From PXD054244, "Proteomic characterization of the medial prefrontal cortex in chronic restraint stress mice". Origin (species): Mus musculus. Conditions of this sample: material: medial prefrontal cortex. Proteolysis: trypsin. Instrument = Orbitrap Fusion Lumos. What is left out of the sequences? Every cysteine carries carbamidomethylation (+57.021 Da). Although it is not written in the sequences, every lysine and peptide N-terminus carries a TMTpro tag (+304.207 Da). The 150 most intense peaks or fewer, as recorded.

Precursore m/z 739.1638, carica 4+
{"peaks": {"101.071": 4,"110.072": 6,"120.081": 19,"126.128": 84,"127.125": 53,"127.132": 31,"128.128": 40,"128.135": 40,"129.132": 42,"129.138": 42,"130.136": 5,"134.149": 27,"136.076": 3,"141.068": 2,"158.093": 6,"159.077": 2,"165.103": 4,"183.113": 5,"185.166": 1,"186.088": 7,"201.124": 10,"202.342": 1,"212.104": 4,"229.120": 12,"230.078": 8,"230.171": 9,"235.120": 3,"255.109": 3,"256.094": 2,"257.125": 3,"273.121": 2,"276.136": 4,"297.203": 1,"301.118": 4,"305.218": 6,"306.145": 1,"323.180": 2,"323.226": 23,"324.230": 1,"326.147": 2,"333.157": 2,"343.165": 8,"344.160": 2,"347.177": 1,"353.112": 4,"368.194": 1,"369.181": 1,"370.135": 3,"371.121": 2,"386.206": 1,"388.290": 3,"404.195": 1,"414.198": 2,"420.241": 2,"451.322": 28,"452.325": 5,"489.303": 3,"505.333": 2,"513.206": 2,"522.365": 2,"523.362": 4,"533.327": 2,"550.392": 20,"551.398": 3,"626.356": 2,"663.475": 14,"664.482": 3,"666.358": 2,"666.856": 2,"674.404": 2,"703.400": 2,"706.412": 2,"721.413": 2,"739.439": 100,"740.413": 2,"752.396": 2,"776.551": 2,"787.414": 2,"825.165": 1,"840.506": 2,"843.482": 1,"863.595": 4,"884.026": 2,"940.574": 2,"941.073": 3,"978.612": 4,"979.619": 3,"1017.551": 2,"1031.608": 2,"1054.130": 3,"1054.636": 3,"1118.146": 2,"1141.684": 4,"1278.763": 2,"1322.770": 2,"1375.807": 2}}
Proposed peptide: LDNASAFQGAVISPHYDSLLVK
Estimated confidence: 0.90
Formula: C122[13C]14H215N29[15N]4O39
Theoretical neutral mass: 2952.6206 Da
Mass error: +1.9 ppm
Order taken from the database: L1-D2, N3-S13, P14-H15
What each peak is: 101.071 (Q immonium) | 110.072 (H immonium) | 120.081 (F immonium) | 126.128 (reporter) | 127.125 (reporter) | 127.132 (reporter) | 128.128 (reporter) | 128.135 (reporter) | 129.132 (reporter) | 129.138 (reporter) | 130.136 (reporter) | 134.149 (reporter) | 136.076 (Y immonium) | 255.109 (internal NAS-H2O) | 257.125 (internal QGA) | 273.121 (internal NAS) | 301.118 (internal DNA) | 305.218 (tag ion) | 306.145 (internal SAF) | 333.157 (internal FQG) | 344.160 (internal NASA) | 404.195 (internal AFQG) | 451.322 (y1+) | 452.325 (y1+ isotope) | 505.333 (a2+) | 533.327 (b2+) | 550.392 (y2+) | 551.398 (y2+ isotope) | 663.475 (y3+) | 664.482 (y3+ isotope) | 776.551 (y4+) | 863.595 (y5+) | 978.612 (y6+) | 979.619 (y6+ isotope) | 1141.684 (y7+) | 1375.807 (y9+)